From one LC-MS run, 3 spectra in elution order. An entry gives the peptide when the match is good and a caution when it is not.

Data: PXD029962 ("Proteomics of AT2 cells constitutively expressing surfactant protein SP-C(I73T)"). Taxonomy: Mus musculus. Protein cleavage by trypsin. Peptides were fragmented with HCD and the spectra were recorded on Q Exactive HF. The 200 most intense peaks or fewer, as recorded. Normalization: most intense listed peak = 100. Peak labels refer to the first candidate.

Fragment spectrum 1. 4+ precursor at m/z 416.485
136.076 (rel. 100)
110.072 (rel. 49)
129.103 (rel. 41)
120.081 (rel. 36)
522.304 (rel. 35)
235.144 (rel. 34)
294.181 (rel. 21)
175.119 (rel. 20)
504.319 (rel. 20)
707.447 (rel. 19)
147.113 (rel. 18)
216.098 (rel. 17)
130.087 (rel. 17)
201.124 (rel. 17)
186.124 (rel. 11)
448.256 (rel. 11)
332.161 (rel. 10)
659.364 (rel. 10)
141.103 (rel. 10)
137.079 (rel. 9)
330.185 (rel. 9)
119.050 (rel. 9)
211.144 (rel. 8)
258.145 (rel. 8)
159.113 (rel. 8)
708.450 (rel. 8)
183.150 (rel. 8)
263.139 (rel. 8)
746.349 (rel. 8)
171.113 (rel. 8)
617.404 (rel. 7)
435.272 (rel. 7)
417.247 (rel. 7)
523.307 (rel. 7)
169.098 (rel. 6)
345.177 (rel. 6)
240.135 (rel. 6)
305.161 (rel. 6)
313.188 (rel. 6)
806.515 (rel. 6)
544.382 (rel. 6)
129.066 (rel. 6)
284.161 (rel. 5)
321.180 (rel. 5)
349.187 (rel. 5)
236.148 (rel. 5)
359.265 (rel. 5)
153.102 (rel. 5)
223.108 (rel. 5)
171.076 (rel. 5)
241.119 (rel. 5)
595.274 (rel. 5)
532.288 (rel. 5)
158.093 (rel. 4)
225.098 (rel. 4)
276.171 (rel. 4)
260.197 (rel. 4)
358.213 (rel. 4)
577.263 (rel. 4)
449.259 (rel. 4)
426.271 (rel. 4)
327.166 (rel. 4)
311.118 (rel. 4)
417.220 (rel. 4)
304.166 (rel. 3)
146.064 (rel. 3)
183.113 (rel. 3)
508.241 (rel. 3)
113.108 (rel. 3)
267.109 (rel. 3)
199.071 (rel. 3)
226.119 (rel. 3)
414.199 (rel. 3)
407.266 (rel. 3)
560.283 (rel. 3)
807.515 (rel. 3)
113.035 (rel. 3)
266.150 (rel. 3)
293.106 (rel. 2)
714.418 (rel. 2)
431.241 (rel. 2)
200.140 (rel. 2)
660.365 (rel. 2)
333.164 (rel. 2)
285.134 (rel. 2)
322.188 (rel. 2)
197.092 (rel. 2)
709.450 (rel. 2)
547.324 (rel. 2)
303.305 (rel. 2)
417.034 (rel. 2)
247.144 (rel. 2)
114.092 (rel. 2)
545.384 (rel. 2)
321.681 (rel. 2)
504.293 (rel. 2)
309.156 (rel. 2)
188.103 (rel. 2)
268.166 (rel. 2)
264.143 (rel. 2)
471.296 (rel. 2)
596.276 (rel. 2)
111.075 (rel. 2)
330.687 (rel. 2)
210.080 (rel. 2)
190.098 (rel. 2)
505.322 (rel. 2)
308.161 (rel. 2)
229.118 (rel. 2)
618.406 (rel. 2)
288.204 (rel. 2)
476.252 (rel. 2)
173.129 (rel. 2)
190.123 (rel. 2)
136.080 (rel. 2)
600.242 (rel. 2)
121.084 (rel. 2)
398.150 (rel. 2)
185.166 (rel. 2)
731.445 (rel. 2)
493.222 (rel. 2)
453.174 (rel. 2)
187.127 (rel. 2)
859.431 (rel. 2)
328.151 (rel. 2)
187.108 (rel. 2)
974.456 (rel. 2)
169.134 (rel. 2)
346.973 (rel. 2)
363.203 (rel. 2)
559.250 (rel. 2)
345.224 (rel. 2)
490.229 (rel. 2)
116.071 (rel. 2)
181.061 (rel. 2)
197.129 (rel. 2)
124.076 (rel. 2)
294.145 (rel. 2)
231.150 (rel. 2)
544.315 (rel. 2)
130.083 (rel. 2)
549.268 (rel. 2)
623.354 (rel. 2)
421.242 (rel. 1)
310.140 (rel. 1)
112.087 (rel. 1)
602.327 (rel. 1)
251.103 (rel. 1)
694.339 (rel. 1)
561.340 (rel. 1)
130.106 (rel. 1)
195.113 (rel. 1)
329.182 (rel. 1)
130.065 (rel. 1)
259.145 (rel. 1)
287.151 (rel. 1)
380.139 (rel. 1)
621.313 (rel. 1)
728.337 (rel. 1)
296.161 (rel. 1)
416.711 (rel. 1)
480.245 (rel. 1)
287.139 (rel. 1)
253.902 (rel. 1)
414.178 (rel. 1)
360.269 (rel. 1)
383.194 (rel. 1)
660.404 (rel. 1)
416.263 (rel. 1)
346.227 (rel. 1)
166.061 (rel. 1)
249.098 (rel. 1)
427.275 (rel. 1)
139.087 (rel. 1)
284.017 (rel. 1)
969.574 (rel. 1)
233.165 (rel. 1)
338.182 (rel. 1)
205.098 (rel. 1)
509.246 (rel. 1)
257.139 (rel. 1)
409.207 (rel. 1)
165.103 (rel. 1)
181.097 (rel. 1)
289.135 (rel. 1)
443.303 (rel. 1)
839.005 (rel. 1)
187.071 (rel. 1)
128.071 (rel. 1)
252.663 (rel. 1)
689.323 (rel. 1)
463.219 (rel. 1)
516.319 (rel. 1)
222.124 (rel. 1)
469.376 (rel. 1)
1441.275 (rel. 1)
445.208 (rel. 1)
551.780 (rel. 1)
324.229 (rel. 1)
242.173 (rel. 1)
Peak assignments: 147.113 = y1 +K | 260.197 = y2 +L | 359.265 = y3 +V | 544.382 = y4 +K[Carbamidomethyl] | 707.447 = y5 +Y | 806.515 = y6 +V | 969.574 = y7 +Y | 258.145 = b2 +KE | 345.177 = b3 +S | 508.241 = b4 +Y | 595.274 = b5 +S | 694.339 = b6 +V | 129.103 = y1-H2O | 130.087 = y1-NH3 | 240.135 = b2-H2O | 241.119 = b2-NH3 | 327.166 = b3-H2O | 328.151 = b3-NH3 | 490.229 = b4-H2O | 577.263 = b5-H2O | 289.135 = b5-H2O^2 | 480.245 = a4 | 448.256 = internal-VYK[Carbamidomethyl] | 547.324 = internal-VYK[Carbamidomethyl]V | 561.340 = internal-YK[Carbamidomethyl]VL | 136.076 = imm(Y) | 137.079 = imm(Y) M+1 | 360.269 = y3 M+1 | 449.259 = internal-VYK[Carbamidomethyl] M+1 | 509.246 = b4 M+1 | 545.384 = y4 M+1 | 596.276 = b5 M+1 | 708.450 = y5 M+1 | 709.450 = y5 M+2 | 807.515 = y6 M+1
Peptide matches:
1. KESYSVYVYK[Carbamidomethyl]VLK (confidence 0.90)
Chemical formula: C79H123N17O22

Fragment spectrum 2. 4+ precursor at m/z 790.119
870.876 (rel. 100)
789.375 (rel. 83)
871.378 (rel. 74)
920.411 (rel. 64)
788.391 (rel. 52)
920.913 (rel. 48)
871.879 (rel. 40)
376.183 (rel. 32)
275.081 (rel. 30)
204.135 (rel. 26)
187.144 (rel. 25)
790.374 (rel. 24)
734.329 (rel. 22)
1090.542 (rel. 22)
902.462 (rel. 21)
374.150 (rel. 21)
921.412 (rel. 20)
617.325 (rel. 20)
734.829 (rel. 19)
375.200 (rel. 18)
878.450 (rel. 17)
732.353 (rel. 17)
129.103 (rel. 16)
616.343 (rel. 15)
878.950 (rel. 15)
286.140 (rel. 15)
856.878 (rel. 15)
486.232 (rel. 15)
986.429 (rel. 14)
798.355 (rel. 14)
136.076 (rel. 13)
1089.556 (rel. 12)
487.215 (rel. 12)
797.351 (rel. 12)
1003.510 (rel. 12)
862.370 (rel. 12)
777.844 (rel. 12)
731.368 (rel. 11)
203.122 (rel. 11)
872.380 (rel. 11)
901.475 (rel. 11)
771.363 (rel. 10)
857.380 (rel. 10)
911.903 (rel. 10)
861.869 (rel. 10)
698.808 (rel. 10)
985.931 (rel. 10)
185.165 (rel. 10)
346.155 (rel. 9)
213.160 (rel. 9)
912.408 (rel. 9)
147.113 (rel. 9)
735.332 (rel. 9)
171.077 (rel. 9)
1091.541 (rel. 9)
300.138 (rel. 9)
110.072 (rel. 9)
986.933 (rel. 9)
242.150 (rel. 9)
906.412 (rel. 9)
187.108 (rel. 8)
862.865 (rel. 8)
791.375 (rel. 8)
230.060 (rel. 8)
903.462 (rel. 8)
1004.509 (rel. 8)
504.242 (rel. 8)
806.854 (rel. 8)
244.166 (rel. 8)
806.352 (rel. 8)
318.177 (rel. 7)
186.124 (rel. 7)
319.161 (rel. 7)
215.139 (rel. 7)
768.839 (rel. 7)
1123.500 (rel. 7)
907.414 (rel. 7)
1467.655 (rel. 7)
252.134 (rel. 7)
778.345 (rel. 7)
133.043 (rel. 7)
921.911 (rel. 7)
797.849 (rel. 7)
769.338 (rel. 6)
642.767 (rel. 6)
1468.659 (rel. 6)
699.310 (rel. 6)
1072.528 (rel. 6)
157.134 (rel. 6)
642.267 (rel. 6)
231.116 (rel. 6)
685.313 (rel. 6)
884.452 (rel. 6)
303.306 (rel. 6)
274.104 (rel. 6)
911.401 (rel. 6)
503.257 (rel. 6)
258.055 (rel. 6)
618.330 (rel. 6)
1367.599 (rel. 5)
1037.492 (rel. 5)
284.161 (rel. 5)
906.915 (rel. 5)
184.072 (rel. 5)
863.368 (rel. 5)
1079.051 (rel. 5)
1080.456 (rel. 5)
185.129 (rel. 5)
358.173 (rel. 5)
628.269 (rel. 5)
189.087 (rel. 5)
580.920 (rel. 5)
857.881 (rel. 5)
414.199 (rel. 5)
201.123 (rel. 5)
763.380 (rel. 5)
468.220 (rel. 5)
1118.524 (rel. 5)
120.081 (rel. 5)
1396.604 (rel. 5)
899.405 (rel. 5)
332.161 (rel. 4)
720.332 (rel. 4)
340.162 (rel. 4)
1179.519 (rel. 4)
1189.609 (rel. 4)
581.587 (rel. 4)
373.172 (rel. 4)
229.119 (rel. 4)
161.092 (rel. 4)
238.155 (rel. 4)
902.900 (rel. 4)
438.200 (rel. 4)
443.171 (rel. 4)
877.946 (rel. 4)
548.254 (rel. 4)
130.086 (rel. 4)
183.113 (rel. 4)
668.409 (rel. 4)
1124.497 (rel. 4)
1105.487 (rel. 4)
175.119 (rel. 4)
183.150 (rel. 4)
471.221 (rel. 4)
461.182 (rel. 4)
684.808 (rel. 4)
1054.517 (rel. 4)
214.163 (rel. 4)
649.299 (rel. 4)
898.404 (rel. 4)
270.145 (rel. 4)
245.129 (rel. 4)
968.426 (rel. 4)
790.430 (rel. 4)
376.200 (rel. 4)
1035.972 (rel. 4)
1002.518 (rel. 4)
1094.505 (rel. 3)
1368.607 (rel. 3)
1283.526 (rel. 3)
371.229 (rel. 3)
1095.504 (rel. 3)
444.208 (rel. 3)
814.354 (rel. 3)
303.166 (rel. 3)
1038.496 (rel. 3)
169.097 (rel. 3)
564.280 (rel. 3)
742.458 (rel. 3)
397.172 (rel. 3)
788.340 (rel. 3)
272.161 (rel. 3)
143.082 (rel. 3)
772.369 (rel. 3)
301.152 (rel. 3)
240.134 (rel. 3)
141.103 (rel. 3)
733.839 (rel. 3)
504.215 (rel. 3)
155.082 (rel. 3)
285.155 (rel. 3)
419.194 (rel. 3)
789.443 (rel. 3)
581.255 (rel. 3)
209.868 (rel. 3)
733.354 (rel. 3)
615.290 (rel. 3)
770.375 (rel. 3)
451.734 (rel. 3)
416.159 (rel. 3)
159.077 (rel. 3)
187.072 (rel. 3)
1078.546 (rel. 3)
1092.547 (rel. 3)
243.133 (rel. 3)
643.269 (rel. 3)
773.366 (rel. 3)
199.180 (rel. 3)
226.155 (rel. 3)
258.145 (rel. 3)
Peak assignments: -
Peptide matches: not identified

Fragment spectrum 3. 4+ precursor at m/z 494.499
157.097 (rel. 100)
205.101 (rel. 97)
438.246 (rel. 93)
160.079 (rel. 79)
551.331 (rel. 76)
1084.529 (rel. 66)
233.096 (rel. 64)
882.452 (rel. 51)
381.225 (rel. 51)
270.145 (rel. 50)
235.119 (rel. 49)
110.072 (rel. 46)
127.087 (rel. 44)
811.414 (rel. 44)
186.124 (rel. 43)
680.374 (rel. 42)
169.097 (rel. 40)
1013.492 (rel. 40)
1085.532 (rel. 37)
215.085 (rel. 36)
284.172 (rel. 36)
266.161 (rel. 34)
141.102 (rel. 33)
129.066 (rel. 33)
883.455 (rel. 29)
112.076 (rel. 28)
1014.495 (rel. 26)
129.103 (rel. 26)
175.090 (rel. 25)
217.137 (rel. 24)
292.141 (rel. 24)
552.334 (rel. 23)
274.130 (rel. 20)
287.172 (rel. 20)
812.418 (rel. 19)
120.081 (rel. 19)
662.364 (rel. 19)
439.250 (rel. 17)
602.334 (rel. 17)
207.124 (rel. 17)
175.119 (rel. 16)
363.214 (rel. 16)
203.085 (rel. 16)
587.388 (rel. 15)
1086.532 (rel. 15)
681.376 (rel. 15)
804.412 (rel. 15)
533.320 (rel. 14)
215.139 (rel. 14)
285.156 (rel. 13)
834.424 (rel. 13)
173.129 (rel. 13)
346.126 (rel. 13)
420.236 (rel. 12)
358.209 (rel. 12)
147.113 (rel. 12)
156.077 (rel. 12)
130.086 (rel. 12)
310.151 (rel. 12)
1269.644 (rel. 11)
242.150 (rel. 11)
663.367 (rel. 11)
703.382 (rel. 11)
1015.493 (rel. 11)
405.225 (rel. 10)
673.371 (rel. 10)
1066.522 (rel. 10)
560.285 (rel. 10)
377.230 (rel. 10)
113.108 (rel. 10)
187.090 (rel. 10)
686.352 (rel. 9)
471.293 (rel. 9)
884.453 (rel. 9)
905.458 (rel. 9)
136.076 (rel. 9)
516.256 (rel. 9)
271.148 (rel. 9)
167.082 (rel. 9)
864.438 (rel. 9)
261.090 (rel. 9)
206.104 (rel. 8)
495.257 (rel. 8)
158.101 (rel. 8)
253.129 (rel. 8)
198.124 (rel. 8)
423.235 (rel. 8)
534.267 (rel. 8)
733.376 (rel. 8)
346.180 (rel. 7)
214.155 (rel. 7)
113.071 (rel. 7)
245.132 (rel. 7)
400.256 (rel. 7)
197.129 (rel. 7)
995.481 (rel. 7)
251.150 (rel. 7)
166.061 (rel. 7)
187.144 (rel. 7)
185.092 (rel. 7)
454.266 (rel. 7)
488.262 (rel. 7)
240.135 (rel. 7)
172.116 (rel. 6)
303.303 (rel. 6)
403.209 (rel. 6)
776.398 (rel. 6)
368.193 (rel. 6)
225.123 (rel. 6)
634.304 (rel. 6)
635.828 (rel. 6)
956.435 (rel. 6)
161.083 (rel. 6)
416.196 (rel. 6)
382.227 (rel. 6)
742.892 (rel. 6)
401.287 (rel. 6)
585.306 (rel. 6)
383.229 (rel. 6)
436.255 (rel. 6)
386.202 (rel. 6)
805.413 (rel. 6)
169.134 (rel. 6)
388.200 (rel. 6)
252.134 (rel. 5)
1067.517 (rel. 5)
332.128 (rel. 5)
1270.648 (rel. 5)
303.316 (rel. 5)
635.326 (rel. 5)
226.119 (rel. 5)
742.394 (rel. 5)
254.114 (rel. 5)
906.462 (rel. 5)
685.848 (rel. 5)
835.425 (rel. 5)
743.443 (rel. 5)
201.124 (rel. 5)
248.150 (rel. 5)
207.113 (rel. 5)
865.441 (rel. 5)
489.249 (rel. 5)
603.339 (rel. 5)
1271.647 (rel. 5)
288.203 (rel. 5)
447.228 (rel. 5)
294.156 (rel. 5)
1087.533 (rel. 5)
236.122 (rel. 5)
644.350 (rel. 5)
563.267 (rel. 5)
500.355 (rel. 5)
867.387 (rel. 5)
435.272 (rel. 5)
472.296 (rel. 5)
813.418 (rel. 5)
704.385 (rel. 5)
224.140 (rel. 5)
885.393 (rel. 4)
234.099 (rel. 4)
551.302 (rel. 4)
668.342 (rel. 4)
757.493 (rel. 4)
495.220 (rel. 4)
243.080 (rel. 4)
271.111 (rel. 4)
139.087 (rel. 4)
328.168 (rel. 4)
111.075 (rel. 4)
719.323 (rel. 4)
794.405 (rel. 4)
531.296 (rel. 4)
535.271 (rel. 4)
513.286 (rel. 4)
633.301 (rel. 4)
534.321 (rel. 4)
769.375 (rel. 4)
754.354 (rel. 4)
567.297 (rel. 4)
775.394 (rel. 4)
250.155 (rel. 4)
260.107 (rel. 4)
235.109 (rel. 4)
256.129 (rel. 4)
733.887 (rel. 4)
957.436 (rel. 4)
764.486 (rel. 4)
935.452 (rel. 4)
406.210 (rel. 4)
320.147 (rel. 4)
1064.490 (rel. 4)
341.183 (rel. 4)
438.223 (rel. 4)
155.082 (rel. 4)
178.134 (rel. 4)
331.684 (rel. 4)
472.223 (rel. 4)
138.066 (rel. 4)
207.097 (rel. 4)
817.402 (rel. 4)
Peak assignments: 147.113 = y1 +K | 284.172 = y2 +H | 381.225 = y3 +P | 438.246 = y4 +G | 551.331 = y5 +L | 680.374 = y6 +E | 811.414 = y7 +M | 406.210 = y7^2 | 882.452 = y8 +A | 1013.492 = y9 +M | 1084.529 = y10 +A | 1269.644 = y11 +K[Carbamidomethyl] | 635.326 = y11^2 | 685.848 = y12^2 +T | 742.394 = y13^2 +L | 129.066 = b2 +GA | 260.107 = b3 +M | 129.103 = y1-H2O | 130.086 = y1-NH3 | 266.161 = y2-H2O | 363.214 = y3-H2O | 420.236 = y4-H2O | 662.364 = y6-H2O | 331.684 = y6-H2O^2 | 864.438 = y8-H2O | 995.481 = y9-H2O | 1066.522 = y10-H2O | 733.887 = y13-NH3^2 | 292.141 = internal-GPH | 328.168 = internal-TML-H2O | 332.128 = internal-AME | 346.180 = internal-TML | 358.209 = internal-TK[Carbamidomethyl]A | 388.200 = internal-K[Carbamidomethyl]AM | 400.256 = internal-LTK[Carbamidomethyl] | 405.225 = internal-LGPH | 447.228 = internal-TMLT | 471.293 = internal-LTK[Carbamidomethyl]A | 489.249 = internal-TK[Carbamidomethyl]AM | 531.296 = internal-MLTK[Carbamidomethyl] | 110.072 = imm(H) | 111.075 = imm(H) M+1 | 382.227 = y3 M+1 | 439.250 = y4 M+1 | 472.296 = internal-LTK[Carbamidomethyl]A M+1 | 552.334 = y5 M+1 | 635.828 = y11^2 M+1 | 663.367 = y6-H2O M+1 | 681.376 = y6 M+1 | 742.892 = y13^2 M+1 | 812.418 = y7 M+1 | 813.418 = y7 M+2 | 865.441 = y8-H2O M+1 | 883.455 = y8 M+1 | 884.453 = y8 M+2 | 1014.495 = y9 M+1 | 1015.493 = y9 M+2 | 1067.517 = y10-H2O M+1 | 1085.532 = y10 M+1 | 1086.532 = y10 M+2 | 1087.533 = y10 M+3 | 1270.648 = y11 M+1 | 1271.647 = y11 M+2
Peptide matches:
1. GAMTMLTK[Carbamidomethyl]AMAMELGPHK (confidence 0.65)